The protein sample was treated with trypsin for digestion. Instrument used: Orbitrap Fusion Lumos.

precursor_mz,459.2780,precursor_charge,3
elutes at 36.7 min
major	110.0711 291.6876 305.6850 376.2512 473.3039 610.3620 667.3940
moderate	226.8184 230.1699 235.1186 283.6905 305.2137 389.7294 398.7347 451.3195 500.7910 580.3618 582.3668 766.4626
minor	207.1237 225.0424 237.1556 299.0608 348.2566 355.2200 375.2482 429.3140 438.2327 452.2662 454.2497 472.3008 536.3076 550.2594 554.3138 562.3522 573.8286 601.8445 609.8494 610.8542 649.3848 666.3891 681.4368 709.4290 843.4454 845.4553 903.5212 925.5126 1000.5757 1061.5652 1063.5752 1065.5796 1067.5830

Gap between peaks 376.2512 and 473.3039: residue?
Here the gap is 97.0527, a match for proline (P) with its residue mass of 97.0528.

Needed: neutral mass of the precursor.
With 1.00728 as the proton mass, (m/z − 1.00728) × 3 = 1374.812 Da.

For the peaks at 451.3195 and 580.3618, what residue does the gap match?
Here the gap is 129.0423, a match for glutamate (E) with its residue mass of 129.0426.

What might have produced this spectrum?
[+304.2071]-APHVSEK[+304.2071] (99%)

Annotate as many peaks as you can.
110.0711: imm(H), 207.1237: int. PH-CO, 235.1186: int. PH, 305.2137: whole tag, 305.6850: b3++, 348.2566: a1, 355.2200: b4++, 376.2512: b1, 389.7294: b5-H2O++, 398.7347: b5++, 451.3195: y1, 452.2662: y5++, 454.2497: b6-H2O++, 473.3039: b2, 500.7910: y6++, 550.2594: int. PHVSE, 562.3522: y2-H2O, 580.3618: y2, 582.3668: a3, 610.3620: b3, 649.3848: y3-H2O, 667.3940: y3, 681.4368: a4, 709.4290: b4, 766.4626: y4, 903.5212: y5, 925.5126: b6, 1000.5757: y6

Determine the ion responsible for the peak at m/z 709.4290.
The ion observed at m/z 709.4290 is b4. It represents the first 4 residues (APHV), charge 1+.

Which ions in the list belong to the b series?
b1, b2, b3, b4, b5 and b6.

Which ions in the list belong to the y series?
y1, y2, y3, y4, y5 and y6.

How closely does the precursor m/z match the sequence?
With a calculated m/z of 459.2778, the error comes to +0.4 ppm.